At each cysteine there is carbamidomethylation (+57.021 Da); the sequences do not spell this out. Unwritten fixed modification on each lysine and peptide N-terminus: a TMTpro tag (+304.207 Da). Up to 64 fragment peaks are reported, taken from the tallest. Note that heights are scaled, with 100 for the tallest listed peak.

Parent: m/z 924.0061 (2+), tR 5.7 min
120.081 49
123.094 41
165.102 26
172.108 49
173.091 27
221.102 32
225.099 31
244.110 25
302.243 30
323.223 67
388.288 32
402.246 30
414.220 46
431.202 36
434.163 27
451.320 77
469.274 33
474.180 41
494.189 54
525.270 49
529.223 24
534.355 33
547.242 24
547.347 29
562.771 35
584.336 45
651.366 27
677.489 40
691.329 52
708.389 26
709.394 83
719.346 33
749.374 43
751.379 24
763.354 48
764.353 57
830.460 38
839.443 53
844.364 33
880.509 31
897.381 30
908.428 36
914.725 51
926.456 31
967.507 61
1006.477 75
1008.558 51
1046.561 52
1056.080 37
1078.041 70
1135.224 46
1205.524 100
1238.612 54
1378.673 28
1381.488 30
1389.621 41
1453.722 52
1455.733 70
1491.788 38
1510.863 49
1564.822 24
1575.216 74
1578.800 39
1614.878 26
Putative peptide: EEIYQLNSDK
How sure: 90%
Molecular formula: C69[13C]14H133N15[15N]4O27 | Theoretical neutral mass: 1845.9969 Da | Mass error: +0.4 ppm | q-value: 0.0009 | Source protein: Alpha-methylacyl-CoA racemase (AMACR, Q9UHK6) | Organism: Homo sapiens | Precursor neutral mass: 1845.998 Da | Residues the ladder does not order: E1-Y4, L6-D9
Assignments:
120.081 49 ?
123.094 41 ?
165.102 26 ?
172.108 49 ?
173.091 27 ?
221.102 32 ?
225.099 31 ?
244.110 25 ?
302.243 30 ?
323.223 67 ?
388.288 32 ?
402.246 30 ?
414.220 46 ?
431.202 36 ?
434.163 27 ?
451.320 77 y1
469.274 33 ?
474.180 41 ?
494.189 54 ?
525.270 49 ?
529.223 24 ?
534.355 33 ?
547.242 24 ?
547.347 29 ?
562.771 35 ?
584.336 45 ?
651.366 27 ?
677.489 40 ?
691.329 52 ?
708.389 26 ?
709.394 83 ?
719.346 33 ?
749.374 43 ?
751.379 24 ?
763.354 48 ?
764.353 57 ?
830.460 38 ?
839.443 53 b4
844.364 33 ?
880.509 31 y5
897.381 30 ?
908.428 36 ?
914.725 51 ?
926.456 31 ?
967.507 61 b5
1006.477 75 ?
1008.558 51 y6
1046.561 52 ?
1056.080 37 ?
1078.041 70 ?
1135.224 46 ?
1205.524 100 ?
1238.612 54 ?
1378.673 28 b9-18
1381.488 30 ?
1389.621 41 ?
1453.722 52 ?
1455.733 70 ?
1491.788 38 ?
1510.863 49 ?
1564.822 24 ?
1575.216 74 ?
1578.800 39 ?
1614.878 26 ?

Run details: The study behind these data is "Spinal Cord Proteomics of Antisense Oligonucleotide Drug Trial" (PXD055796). Sample origin: Homo sapiens. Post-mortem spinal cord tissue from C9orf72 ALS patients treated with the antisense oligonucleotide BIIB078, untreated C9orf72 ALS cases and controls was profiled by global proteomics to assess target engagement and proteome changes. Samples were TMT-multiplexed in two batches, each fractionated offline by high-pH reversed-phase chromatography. The sample: run type: fraction series; material: spinal cord tissue; extract: high-pH reversed-phase peptide fraction; fraction: 62. Proteins were subjected to digestion with trypsin. How were the spectra acquired? On Orbitrap Astral, using HCD.